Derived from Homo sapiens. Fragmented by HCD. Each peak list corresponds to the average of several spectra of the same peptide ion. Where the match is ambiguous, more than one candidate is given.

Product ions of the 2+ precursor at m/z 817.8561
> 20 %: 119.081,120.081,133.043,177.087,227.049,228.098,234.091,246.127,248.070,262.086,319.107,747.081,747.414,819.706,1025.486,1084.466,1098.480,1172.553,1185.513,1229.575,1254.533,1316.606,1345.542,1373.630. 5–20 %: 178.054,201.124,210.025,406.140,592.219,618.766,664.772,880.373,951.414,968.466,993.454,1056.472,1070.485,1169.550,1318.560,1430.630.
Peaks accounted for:
177.087 → y2 +SA
968.466 → y9
1025.486 → y10 +G
1172.553 → y11 +F
1229.575 → y12 +G
1316.606 → y13 +S
1373.630 → y14 +G
262.086 → b2 +TC[Carbamidomethyl]
319.107 → b3 +G
406.140 → b4 +S
880.373 → b9
951.414 → b10 +A
1098.480 → b11 +F
1185.513 → b12 +S
1345.542 → b13 +C[Carbamidomethyl]
592.219 → b6-H2O
234.091 → a2
1070.485 → a11
201.124 → internal IS
248.070 → internal SC[Carbamidomethyl]
120.081 → imm F
133.043 → imm C(cam)
First choice: TC[Carbamidomethyl]GSGFGGRAFSC[Carbamidomethyl]ISA
Certainty: near certain
Next best: -
Modified residues: carbamidomethylation on C2 and carbamidomethylation on C13 | Explained intensity: 64% | Backbone bonds with an ion: 12 of 15 | Protein match: Keratin, type II cuticular Hb1 (KRT81, Q14533) | Protein positions: 2-17 | Species: Homo sapiens